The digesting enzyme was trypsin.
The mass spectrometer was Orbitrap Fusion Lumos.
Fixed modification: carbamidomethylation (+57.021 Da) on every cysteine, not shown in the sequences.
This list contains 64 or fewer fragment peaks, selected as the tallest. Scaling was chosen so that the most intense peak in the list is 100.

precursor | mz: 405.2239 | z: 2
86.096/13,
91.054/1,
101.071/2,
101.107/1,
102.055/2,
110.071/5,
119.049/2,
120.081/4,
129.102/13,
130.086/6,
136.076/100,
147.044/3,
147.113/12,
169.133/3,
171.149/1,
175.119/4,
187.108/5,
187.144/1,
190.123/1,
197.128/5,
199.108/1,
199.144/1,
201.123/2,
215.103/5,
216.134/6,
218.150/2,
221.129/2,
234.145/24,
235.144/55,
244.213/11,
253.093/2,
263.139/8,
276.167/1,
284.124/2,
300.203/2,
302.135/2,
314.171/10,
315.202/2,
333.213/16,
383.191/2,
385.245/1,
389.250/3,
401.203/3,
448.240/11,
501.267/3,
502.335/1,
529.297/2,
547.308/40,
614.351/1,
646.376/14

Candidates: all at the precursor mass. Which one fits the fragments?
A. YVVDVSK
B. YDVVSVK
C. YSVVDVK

Chosen: A (YVVDVSK). b and y ions with a match: 7 for A, 3 for B and 2 for C.

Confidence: 0.99
Assignments:
147.113: y1
234.145: y2
333.213: y3
448.240: y4
547.308: y5
646.376: y6
263.139: b2
129.102: y1-H2O
130.086: y1-NH3
216.134: y2-H2O
315.202: y3-H2O
529.297: y5-H2O
235.144: a2
171.149: int VV-CO
187.108: int VS
199.144: int VV
215.103: int VD
284.124: int DVS-H2O
302.135: int DVS
314.171: int VVD
401.203: int VDVS
101.107: imm(K)
136.076: imm(Y)